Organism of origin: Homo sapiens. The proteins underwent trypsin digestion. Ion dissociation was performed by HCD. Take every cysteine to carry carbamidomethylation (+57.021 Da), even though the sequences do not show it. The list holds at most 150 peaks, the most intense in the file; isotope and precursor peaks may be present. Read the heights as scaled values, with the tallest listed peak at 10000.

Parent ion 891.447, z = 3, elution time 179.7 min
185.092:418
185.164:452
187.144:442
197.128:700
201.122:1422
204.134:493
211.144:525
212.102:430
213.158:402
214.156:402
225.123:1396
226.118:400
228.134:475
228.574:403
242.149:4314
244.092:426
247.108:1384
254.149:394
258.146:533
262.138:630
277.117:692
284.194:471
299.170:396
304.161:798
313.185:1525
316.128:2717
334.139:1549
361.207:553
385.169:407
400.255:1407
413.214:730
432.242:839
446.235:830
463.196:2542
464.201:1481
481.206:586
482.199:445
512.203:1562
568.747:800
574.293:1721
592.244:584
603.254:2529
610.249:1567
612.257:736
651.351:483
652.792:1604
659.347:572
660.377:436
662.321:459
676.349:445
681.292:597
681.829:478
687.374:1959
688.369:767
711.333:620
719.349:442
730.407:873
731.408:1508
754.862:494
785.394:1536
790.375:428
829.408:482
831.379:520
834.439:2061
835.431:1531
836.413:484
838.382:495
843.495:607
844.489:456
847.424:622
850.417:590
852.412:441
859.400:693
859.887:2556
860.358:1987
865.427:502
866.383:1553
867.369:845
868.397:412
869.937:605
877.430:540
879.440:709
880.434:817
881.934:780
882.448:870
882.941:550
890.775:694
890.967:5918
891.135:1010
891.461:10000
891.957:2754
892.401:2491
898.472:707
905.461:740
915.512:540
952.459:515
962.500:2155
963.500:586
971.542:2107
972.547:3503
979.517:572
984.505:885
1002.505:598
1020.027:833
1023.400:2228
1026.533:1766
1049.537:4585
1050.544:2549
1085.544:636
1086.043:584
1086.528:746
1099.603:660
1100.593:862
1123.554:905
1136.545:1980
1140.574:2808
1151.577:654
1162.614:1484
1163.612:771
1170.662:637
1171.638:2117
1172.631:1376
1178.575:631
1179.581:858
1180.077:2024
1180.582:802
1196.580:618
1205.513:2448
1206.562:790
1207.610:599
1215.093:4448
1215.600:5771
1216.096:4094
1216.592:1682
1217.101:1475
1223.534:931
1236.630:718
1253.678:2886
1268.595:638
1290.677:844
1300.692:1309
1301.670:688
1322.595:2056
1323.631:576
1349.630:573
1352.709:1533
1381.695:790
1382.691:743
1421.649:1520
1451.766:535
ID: IQASTMAFKQM[+15.9949]EQISQFLQAAER 70%; else IQASTM[+15.9949]AFKQMEQISQFLQAAER 25%
The peaks do not settle the modification site.
Source protein: Transgelin-2 (TAGLN2, P37802); Position in protein: 80-102; Organism: Homo sapiens; Measured neutral mass: 2671.319 Da
Annotated peaks for the leading candidate: 214.156 (a2), 225.123 (b2-NH3), 242.149 (b2), 304.161 (y2), 313.185 (b3), 446.235 (y4), 574.293 (y5), 687.374 (y6), 834.439 (y7), 850.417 (b8), 962.500 (y8), 963.500 (y8 13C), 1049.537 (y9), 1050.544 (y9 13C), 1086.528 (y18^2), 1162.614 (y10), 1163.612 (y10 13C), 1290.677 (y11)